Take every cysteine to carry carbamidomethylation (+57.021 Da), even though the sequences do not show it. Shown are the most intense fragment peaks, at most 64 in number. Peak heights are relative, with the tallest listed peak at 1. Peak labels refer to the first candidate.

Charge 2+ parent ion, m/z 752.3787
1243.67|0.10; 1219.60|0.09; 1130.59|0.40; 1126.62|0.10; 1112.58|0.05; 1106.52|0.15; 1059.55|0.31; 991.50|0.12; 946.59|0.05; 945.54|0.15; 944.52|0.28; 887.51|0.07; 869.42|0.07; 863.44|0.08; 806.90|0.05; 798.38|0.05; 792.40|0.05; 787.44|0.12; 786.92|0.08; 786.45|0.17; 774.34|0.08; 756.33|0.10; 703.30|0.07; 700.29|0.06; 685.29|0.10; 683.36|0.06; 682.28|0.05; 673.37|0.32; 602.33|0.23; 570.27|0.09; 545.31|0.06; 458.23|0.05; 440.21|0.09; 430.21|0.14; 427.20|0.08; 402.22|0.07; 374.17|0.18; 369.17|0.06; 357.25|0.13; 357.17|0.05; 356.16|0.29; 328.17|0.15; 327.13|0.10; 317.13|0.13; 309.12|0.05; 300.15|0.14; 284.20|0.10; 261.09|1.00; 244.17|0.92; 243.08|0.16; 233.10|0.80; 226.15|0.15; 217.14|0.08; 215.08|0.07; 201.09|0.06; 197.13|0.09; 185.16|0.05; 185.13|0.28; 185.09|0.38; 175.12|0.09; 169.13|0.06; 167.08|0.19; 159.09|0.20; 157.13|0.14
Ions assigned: 244.17: y2, 357.25: y3, 545.31: y5, 602.33: y6, 673.37: y7, 786.45: y8, 887.51: y9, 944.52: y10, 1059.55: y11, 1130.59: y12, 1243.67: y13, 261.09: b2, 374.17: b3, 226.15: y2-18, 1112.58: y12-18, 243.08: b2-18, 356.16: b3-18, 427.20: b4-18, 700.29: b7-18, 233.10: a2, 157.13: int. IA-28, 185.13: int. IA, 300.15: int. IAD, 317.13: int. AGGM
Best candidate: EMIADGTIAGGMIPK
Estimated probability: 0.99
Could also be: nothing close
Mods: none | Monoisotopic mass: 1502.7473 Da | Precursor error: -3.0 ppm | Matched intensity: 63% | Bonds covered: 11 of 14

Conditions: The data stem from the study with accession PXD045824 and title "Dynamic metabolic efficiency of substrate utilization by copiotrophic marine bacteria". Organisms in this study: Alteromonas macleodii and Ruegeria pomeroyi DSS-3. Sample details: strain: DSS-3; material: cells; medium: glucose + acetate. Proteins were proteolysed with trypsin. Run on Orbitrap Fusion.